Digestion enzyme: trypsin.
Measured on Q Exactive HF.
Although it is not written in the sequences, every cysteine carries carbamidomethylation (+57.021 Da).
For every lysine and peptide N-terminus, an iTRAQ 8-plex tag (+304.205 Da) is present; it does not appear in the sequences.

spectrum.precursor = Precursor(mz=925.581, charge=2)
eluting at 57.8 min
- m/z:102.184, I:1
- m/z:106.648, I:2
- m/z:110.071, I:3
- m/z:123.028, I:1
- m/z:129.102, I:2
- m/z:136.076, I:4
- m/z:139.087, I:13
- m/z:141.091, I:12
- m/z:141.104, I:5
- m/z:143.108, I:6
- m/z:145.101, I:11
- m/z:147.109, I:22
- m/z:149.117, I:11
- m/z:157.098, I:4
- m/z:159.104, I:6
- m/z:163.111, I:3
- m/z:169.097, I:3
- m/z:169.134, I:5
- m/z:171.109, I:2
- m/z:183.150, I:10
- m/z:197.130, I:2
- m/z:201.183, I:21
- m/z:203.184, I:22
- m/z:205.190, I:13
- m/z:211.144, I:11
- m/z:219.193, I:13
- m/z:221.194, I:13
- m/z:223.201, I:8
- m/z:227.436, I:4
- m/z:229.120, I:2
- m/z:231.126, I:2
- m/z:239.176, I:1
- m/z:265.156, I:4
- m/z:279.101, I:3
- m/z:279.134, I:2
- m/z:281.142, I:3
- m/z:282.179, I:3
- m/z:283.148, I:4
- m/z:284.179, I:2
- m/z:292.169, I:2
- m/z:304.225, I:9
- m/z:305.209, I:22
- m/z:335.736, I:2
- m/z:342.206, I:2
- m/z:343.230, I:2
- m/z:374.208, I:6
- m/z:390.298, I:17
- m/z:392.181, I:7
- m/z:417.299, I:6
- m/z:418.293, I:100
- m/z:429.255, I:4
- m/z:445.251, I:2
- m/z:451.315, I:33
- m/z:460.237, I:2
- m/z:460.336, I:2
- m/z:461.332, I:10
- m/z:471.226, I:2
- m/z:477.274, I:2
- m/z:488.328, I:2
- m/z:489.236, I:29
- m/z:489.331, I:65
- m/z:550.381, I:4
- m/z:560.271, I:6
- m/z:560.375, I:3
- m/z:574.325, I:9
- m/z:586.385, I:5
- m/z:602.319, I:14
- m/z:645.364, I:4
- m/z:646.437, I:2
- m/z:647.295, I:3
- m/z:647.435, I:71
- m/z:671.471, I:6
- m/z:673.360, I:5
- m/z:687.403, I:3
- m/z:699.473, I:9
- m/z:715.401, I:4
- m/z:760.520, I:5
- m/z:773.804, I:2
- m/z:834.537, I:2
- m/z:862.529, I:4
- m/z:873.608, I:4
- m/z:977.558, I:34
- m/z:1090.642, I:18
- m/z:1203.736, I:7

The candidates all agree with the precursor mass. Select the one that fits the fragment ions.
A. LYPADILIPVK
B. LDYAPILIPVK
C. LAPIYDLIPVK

C fits best.

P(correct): 99%
Labelled peaks: 136.076 is Y immonium | 169.097 is int AP | 169.134 is int PV-CO | 183.150 is int PI-CO | 197.130 is int PV | 211.144 is int PI | 282.179 is int API | 305.209 is cleaved tag | 374.208 is int PIY | 390.298 is a1 | 392.181 is int IYD | 418.293 is b1 | 451.315 is y1 | 461.332 is a2 | 489.236 is int PIYD | 489.331 is b2 | 550.381 is y2 | 586.385 is b3 | 602.319 is int PIYDL | 647.435 is y3 | 671.471 is a4 | 699.473 is b4 | 715.401 is int PIYDLI | 760.520 is y4 | 834.537 is a5 | 862.529 is b5 | 873.608 is y5 | 977.558 is b6 | 1090.642 is b7 | 1203.736 is b8